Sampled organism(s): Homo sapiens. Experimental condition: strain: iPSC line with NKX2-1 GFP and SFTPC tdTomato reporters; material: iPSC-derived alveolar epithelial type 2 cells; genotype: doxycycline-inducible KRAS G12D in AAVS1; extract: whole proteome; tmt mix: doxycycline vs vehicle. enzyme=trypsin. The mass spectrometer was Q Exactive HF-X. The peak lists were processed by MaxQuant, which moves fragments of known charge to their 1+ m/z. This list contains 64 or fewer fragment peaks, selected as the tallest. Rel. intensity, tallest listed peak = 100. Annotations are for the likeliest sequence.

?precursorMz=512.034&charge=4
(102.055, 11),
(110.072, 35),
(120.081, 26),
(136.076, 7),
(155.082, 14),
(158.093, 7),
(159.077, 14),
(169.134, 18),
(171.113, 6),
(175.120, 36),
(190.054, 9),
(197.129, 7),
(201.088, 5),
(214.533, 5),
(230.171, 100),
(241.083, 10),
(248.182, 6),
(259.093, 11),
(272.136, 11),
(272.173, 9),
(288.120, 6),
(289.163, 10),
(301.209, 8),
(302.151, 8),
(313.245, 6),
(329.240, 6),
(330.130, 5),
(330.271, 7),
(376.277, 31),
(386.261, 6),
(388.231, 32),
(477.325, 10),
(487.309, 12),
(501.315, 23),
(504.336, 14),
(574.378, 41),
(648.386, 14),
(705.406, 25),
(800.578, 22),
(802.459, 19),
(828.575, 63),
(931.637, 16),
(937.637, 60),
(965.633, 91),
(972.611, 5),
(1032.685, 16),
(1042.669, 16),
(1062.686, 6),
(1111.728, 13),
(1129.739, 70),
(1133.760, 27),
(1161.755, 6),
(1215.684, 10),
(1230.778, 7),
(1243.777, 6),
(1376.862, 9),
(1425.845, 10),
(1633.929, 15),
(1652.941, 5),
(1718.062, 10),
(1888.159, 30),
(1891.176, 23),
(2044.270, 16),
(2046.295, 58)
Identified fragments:
y1+ 376.277
y2+ 477.325
y3+ 574.378
y4+ 931.637
y5+ 1032.685
y6+ 1129.739
b2+ 159.077
b3+ 288.120
y6-H2O+ 1111.728
Imm-E 102.055
tag ion 230.171
Ranking:
  SAEEEAADLPTK[+229.1629]PTK[+229.1629] - 0.99
Mods: a TMT 6/10/11-plex tag on K12 and a TMT 6/10/11-plex tag on K15
Chemical formula: C83[13C]8H151N19[15N]2O31
Theoretical neutral mass: 2044.1094 Da
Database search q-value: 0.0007
Protein match: PEST proteolytic signal-containing nuclear protein (PCNP, Q8WW12)
Observed mass: 2044.107 Da
Order not shown by the fragments: S1-A2, E4-L9